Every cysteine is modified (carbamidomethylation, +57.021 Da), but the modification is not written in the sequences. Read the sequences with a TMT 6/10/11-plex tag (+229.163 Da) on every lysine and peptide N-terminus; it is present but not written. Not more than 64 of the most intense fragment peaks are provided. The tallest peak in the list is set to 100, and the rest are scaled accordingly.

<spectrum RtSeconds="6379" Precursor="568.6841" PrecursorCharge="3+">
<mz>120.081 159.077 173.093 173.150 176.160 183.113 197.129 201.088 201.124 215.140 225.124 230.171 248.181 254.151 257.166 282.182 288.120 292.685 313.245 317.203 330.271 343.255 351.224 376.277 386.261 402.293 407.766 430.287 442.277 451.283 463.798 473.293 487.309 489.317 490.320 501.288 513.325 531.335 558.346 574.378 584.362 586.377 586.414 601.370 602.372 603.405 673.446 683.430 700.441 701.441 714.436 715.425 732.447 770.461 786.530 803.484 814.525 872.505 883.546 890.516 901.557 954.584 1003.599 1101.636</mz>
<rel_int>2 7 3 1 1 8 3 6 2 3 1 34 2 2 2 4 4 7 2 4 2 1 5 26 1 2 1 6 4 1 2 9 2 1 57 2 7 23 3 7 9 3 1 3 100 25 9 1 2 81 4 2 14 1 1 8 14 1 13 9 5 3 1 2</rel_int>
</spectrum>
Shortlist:
#1 SLTAVLSAELNK, 0.99
PTMs: only the fixed ones; Calculated mass: 1703.0235 Da; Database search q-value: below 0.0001; Protein match: Reticulon-4 (Rtn4, Q99P72); Position in protein: 961-972; Taxon: Mus musculus; Stretches of unproven order: none
Fragment assignments: 159.077 SA internal; 173.093 TA internal; 183.113 LS-H2O internal; 197.129 LT-H2O internal; 201.088 AE internal; 201.124 LS internal; 215.140 LT internal; 230.171 whole tag; 288.120 SAE internal; 317.203 b1; 376.277 y1; 402.293 a2; 430.287 b2; 473.293 y2-NH3; 490.320 y2; 513.325 b3-H2O; 531.335 b3; 574.378 a4; 584.362 b4-H2O; 586.377 y3-NH3; 602.372 b4; 603.405 y3; 673.446 a5; 683.430 b5-H2O; 701.441 b5; 714.436 y4-H2O; 715.425 y4-NH3; 732.447 y4; 786.530 a6; 803.484 y5; 814.525 b6; 872.505 y6-H2O; 883.546 b7-H2O; 890.516 y6; 901.557 b7; 954.584 b8-H2O; 1003.599 y7; 1101.636 b9

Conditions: Sample source (organism): Mus musculus. Sample details: material: spinal cord, Triton X-100 insoluble fraction; extract: 0.5% Triton X-100 insoluble fraction. Digestion enzyme: trypsin. The measurements were made on Orbitrap Fusion Lumos.